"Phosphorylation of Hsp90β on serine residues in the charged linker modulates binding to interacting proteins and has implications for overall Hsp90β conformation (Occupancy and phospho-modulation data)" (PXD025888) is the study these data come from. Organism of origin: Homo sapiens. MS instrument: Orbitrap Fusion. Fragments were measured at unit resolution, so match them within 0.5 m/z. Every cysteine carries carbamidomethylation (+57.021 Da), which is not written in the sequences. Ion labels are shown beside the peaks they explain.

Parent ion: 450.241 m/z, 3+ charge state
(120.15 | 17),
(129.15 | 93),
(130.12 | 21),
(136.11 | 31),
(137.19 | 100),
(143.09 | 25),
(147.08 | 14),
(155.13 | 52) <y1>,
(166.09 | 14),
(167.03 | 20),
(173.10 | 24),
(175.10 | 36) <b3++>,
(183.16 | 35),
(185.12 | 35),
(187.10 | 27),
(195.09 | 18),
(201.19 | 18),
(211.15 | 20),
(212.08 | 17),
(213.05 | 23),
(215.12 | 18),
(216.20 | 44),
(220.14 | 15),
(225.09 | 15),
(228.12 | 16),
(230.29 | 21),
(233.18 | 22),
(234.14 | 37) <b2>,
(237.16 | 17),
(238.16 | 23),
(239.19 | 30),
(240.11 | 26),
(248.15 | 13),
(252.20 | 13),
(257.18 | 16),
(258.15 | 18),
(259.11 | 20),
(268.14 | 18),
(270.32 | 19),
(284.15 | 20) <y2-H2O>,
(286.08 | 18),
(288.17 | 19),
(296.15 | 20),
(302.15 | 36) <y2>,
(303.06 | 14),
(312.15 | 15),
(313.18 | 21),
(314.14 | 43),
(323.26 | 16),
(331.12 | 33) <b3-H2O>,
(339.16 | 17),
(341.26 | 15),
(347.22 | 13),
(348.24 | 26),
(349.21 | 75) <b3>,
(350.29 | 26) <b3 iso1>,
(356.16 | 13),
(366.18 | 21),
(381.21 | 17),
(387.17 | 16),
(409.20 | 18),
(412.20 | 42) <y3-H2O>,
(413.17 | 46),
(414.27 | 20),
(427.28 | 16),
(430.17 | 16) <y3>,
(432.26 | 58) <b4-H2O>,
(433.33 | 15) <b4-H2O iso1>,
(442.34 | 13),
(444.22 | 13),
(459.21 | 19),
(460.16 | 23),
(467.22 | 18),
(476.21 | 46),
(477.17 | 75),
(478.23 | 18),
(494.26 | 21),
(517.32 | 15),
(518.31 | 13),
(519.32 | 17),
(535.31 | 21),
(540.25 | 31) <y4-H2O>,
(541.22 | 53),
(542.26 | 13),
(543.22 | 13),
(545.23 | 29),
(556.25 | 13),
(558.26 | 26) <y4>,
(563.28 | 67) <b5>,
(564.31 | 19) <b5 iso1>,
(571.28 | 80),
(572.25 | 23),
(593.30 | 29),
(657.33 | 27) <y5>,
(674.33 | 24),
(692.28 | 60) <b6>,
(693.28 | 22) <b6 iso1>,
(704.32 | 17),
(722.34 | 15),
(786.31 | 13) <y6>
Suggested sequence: K[Label:13C(6)15N(2)]PDTIEVQQM[Oxidation]K[Label:13C(6)15N(2)] (secure)
Modified residues: a heavy SILAC label on K1, oxidation on M10 and a heavy SILAC label on K11 | Chemical formula: C44[13C]12H97N11[15N]4O20S | Calculated mass: 1347.7039 Da | Backbone bonds with an ion: 8 of 10 | Order taken from the database: K1-P2, T4-I5